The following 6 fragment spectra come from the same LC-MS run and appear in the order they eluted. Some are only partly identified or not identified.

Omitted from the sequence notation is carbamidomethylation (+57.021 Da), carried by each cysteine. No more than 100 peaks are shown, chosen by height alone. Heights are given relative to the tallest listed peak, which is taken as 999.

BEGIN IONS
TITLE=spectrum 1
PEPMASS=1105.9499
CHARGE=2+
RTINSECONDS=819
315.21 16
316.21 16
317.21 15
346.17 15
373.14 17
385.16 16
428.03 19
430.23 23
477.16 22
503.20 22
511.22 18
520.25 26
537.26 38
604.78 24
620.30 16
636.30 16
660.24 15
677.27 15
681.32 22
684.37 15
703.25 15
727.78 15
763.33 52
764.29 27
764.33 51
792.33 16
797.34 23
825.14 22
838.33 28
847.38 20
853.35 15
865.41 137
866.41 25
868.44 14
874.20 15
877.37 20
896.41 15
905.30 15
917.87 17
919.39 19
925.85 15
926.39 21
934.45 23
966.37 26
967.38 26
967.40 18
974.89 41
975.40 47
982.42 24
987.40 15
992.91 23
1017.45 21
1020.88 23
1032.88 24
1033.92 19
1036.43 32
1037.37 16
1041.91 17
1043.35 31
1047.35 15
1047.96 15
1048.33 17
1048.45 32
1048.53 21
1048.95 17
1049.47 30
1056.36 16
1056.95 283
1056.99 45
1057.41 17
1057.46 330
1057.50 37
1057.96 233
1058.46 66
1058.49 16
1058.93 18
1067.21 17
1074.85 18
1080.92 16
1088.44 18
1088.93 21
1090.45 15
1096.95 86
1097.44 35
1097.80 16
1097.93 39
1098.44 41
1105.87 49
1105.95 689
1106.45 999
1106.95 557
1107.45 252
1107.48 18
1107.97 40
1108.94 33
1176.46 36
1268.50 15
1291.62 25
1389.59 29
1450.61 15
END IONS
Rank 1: YVQEQDSGQSGS[+79.9663]PSHNDPAK
ID confidence: 0.75
Observed mass: 2209.885 Da
Interpreted peaks: 315.21 y3; 430.23 y4; 681.32 y6; 865.41 y8; 1176.46 y11; 974.89 y18^2; 520.25 b4; 763.33 b6; 1032.88 b19^2; 934.45 y9-H3PO4; 797.34 y16-H3PO4^2; 966.37 y18-NH3^2; 1017.45 b9-H2O; 1056.95 prec-H3PO4^2; 1096.95 prec-H2O^2; 1105.95 prec^2; 764.33 b6 isotope; 866.41 y8 isotope; 975.40 y18^2 isotope; 1057.46 prec-H3PO4^2 isotope; 1057.96 prec-H3PO4^2 2nd isotope; 1058.46 prec-H3PO4^2 3rd isotope; 1097.44 prec-H2O^2 isotope; 1106.45 prec^2 isotope; 1106.95 prec^2 2nd isotope; 1107.45 prec^2 3rd isotope

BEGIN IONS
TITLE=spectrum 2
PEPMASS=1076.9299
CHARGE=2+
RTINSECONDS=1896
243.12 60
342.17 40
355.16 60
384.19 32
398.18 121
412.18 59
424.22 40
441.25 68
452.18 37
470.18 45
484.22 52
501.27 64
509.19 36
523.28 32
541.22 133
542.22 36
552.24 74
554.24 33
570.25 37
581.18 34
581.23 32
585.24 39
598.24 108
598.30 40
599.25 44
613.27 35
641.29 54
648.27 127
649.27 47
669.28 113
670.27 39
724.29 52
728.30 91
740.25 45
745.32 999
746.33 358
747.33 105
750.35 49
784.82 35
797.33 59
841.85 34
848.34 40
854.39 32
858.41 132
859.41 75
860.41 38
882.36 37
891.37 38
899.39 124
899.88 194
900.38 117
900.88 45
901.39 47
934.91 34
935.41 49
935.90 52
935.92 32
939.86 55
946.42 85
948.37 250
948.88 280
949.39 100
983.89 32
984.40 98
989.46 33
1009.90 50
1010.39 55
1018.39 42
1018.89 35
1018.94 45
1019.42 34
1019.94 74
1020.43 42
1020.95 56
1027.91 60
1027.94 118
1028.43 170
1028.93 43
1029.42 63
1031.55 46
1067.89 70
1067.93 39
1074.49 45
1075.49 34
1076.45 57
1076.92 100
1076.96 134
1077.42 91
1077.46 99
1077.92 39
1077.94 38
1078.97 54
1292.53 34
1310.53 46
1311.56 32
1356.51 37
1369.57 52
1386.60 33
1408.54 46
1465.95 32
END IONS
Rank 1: ADAPDAGAQS[+79.9663]DSELPSYHQN
ID confidence: 0.95
Formula: C85H126N25O39P; Error: +3.3 ppm; Observed mass: 2151.845 Da
Interpreted peaks: 398.18 y3; 648.27 y5; 745.32 y6; 858.41 y7; 1074.49 y9; 1356.51 y11; 948.37 y17^2; 983.89 y18^2; 355.16 b4; 470.18 b5; 541.22 b6; 598.24 b7; 669.28 b8; 797.33 b9; 1408.54 b14; 728.30 y6-NH3; 1386.60 y12-H3PO4; 899.39 y17-H3PO4^2; 939.86 y17-NH3^2; 934.91 y18-H3PO4^2; 452.18 b5-H2O; 1310.53 b14-H3PO4; 570.25 a7; 641.29 a8; 1027.94 prec-H3PO4^2; 1067.93 prec-H2O^2; 1076.92 prec^2; 412.18 internal PDAGA; 613.27 internal PSYHQ; 542.22 b6 isotope; 599.25 b7 isotope; 746.33 y6 isotope; 747.33 y6 2nd isotope; 859.41 y7 isotope; 860.41 y7 2nd isotope; 948.88 y17^2 isotope; 1075.49 y9 isotope; 1077.42 prec^2 isotope; 1077.92 prec^2 2nd isotope

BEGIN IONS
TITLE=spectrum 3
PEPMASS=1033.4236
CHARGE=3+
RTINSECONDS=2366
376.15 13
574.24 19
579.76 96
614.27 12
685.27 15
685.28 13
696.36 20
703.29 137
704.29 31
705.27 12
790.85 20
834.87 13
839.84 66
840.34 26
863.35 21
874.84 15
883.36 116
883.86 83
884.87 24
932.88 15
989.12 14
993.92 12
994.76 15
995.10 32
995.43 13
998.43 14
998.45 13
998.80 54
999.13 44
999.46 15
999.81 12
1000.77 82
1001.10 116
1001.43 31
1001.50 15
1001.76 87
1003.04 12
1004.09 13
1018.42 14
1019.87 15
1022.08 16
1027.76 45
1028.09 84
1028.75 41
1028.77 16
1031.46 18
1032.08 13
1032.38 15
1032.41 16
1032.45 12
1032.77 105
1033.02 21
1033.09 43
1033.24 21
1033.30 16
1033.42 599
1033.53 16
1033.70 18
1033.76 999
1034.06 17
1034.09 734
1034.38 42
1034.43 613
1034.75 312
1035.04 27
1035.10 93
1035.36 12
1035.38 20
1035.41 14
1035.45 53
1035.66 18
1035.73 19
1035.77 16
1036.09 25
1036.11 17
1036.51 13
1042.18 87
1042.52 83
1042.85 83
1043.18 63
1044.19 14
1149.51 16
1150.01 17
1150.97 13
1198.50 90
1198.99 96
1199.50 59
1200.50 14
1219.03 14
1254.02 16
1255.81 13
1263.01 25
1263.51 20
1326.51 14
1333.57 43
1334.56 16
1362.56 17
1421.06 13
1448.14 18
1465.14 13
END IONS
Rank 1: TSADAQEPAS[+79.9663]PVVSPQQS[+79.9663]PPTS[+79.9663]PHTWR
ID confidence: 0.85
Formula: C123H191N36O52P3; Error: -4.2 ppm; Observed mass: 3097.249 Da
Interpreted peaks: 696.36 y5; 863.35 y6; 579.76 y9^2; 839.84 y13^2; 883.36 y14^2; 932.88 y15^2; 1198.50 y20^2; 1263.01 y21^2; 1362.56 y23^2; 574.24 b6; 703.29 b7; 1333.57 b13; 614.27 y10-H3PO4^2; 790.85 y13-H3PO4^2; 874.84 y14-NH3^2; 1149.51 y20-H3PO4^2; 1254.02 y21-H2O^2; 685.28 b7-H2O; 1000.77 prec-H3PO4^3; 1027.76 prec-NH3^3; 1033.42 prec^3; 704.29 b7 isotope; 840.34 y13^2 isotope; 883.86 y14^2 isotope; 1001.10 prec-H3PO4^3 isotope; 1001.43 prec-H3PO4^3 2nd isotope; 1001.76 prec-H3PO4^3 3rd isotope; 1028.09 prec-NH3^3 isotope; 1033.76 prec^3 isotope; 1034.09 prec^3 2nd isotope; 1034.43 prec^3 3rd isotope; 1150.01 y20-H3PO4^2 isotope; 1198.99 y20^2 isotope; 1199.50 y20^2 2nd isotope; 1263.51 y21^2 isotope; 1334.56 b13 isotope

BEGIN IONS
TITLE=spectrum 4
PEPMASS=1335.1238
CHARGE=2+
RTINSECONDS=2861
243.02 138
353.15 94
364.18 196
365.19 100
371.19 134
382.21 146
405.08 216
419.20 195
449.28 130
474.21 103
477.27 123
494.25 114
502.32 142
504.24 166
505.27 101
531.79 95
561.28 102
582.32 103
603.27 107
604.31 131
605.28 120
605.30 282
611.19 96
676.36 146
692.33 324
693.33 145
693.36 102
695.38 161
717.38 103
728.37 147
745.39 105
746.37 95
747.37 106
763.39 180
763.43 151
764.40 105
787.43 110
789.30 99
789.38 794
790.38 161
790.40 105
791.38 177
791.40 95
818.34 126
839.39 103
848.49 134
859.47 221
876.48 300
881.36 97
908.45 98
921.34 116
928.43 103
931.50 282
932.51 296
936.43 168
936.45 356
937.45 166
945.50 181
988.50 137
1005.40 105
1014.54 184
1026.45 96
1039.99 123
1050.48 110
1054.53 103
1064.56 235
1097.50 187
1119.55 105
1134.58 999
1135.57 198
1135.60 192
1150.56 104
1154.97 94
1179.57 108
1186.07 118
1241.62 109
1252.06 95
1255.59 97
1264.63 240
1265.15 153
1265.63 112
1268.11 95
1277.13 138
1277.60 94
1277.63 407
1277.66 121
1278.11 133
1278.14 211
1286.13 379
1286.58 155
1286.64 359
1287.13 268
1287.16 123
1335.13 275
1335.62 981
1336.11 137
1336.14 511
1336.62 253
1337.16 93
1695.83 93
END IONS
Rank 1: TVYLQSALSSSTS[+79.9663]AEKFPSPHPSPA
ID confidence: 0.35
Runners-up: TVYLQSALS[+79.9663]SSTSAEKFPSPHPSPA (confidence 0.25); TVYLQSALSSS[+79.9663]TSAEKFPSPHPSPA (confidence 0.20); TVYLQSALSS[+79.9663]STSAEKFPSPHPSPA (confidence 0.10)
The peaks do not settle the modification site.
Observed mass: 2668.233 Da
Interpreted peaks (first sequence): 371.19 y4; 605.30 y6; 692.33 y7; 789.38 y8; 936.45 y9; 1064.56 y10; 1264.63 y12; 364.18 b3; 477.27 b4; 763.39 b7; 876.48 b8; 1186.07 y23-H3PO4^2; 745.39 b7-H2O; 746.37 b7-NH3; 945.50 b9-H2O; 1119.55 b11-H2O; 1241.62 b24-H3PO4^2; 449.28 a4; 1286.13 prec-H3PO4^2; 1335.13 prec^2; 419.20 internal PSPH; 365.19 b3 isotope; 693.33 y7 isotope; 764.40 b7 isotope; 790.38 y8 isotope; 1265.63 y12 isotope; 1286.64 prec-H3PO4^2 isotope; 1287.13 prec-H3PO4^2 2nd isotope

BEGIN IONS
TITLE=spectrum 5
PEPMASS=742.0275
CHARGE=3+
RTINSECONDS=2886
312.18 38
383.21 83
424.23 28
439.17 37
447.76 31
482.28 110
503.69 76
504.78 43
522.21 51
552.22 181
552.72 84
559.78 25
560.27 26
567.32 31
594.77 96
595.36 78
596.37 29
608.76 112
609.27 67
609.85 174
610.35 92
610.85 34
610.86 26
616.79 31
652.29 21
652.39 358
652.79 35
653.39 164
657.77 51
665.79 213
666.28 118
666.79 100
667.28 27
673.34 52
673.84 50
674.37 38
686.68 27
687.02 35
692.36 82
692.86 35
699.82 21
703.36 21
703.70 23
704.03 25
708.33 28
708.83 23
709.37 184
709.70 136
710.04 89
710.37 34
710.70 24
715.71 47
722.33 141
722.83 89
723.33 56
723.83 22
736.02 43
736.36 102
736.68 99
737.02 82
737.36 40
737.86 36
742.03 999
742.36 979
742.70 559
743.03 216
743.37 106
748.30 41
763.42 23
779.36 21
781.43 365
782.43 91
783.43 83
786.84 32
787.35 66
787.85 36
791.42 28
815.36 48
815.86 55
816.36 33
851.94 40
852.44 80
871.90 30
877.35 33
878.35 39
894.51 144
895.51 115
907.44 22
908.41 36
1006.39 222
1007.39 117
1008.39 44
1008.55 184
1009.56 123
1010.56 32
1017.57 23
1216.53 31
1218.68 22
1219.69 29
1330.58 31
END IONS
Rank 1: PSRT[+79.9663]PEEEPLNLEGLVAHR
ID confidence: 0.50
Runners-up: PS[+79.9663]RTPEEEPLNLEGLVAHR (confidence 0.45)
The peaks do not settle the modification site.
Observed mass: 2223.061 Da
Interpreted peaks (first sequence): 312.18 y2; 383.21 y3; 482.28 y4; 595.36 y5; 652.39 y6; 781.43 y7; 894.51 y8; 447.76 y8^2; 1008.55 y9; 504.78 y9^2; 1218.68 y11; 609.85 y11^2; 674.37 y12^2; 851.94 y15^2; 522.21 b4; 748.30 b6; 877.35 b7; 439.17 b7^2; 1006.39 b8; 503.69 b8^2; 552.22 b9^2; 1216.53 b10; 608.76 b10^2; 1330.58 b11; 665.79 b11^2; 722.33 b12^2; 786.84 b13^2; 815.36 b14^2; 871.90 b15^2; 763.42 y7-H2O; 424.23 b4-H3PO4; 779.36 b7-H3PO4; 908.41 b8-H3PO4; 559.78 b10-H3PO4^2; 616.79 b11-H3PO4^2; 673.34 b12-H3PO4^2; 709.37 prec-H3PO4^3; 736.02 prec-H2O^3; 736.36 prec-NH3^3; 742.03 prec^3; 552.72 b9^2 isotope; 560.27 b10-H3PO4^2 isotope; 596.37 y5 isotope; 609.27 b10^2 isotope; 610.35 y11^2 isotope; 653.39 y6 isotope; 666.28 b11^2 isotope; 666.79 b11^2 2nd isotope; 673.84 b12-H3PO4^2 isotope; 709.70 prec-H3PO4^3 isotope; 710.04 prec-H3PO4^3 2nd isotope; 710.37 prec-H3PO4^3 3rd isotope; 722.83 b12^2 isotope; 723.33 b12^2 2nd isotope; 723.83 b12^2 3rd isotope; 736.68 prec-NH3^3 isotope; 737.02 prec-NH3^3 2nd isotope; 737.36 prec-NH3^3 3rd isotope; 742.36 prec^3 isotope; 742.70 prec^3 2nd isotope; 743.03 prec^3 3rd isotope; 782.43 y7 isotope; 783.43 y7 2nd isotope; 815.86 b14^2 isotope; 816.36 b14^2 2nd isotope; 852.44 y15^2 isotope; 895.51 y8 isotope; 1007.39 b8 isotope; 1008.39 b8 2nd isotope; 1009.56 y9 isotope; 1010.56 y9 2nd isotope; 1219.69 y11 isotope

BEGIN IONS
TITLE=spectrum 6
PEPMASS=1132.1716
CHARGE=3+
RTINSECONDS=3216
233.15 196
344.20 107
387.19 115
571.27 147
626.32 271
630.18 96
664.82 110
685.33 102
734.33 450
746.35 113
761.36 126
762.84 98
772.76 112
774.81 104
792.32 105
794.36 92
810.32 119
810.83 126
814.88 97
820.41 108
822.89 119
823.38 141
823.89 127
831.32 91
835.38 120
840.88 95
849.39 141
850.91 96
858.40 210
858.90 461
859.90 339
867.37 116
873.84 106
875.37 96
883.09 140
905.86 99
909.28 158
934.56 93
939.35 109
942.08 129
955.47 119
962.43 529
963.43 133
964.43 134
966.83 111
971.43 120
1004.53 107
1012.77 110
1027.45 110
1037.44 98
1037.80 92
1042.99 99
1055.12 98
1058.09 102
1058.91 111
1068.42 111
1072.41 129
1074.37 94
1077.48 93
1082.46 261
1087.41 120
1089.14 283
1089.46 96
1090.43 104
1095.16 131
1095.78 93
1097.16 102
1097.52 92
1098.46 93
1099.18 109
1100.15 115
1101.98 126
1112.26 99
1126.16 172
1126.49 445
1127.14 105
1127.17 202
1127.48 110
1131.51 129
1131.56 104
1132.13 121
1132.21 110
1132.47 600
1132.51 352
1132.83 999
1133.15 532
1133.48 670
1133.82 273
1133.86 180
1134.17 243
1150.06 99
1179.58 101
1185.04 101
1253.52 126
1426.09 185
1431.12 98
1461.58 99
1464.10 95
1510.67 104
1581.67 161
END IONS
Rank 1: EKEPSYPMPVQETQAPES[+79.9663]PGENSEQALQTL
ID confidence: 0.40
Runners-up: EKEPSYPMPVQETQAPESPGENS[+79.9663]EQALQTL (confidence 0.05)
The peaks do not settle the modification site.
Observed mass: 3393.493 Da
Interpreted peaks (first sequence): 233.15 y2; 387.19 b3; 571.27 b5; 734.33 b6; 962.43 b8; 822.89 b14^2; 858.40 b15^2; 1253.52 b22^2; 1581.67 b28^2; 849.39 b15-H2O^2; 1126.16 prec-H2O^3; 1126.49 prec-NH3^3; 963.43 b8 isotope; 964.43 b8 2nd isotope

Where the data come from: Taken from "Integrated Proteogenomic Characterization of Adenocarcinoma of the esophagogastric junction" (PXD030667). Origin (species): Homo sapiens. Proteogenomic study of adenocarcinoma of the esophagogastric junction (AEG), profiling the proteome and phosphoproteome of tumor tissues and paired normal adjacent tissues from 103 untreated patients. Tumor versus normal differences and proteomic subtypes of tumors were examined. The protein sample was treated with trypsin for digestion. Acquisition instrument: autoflex.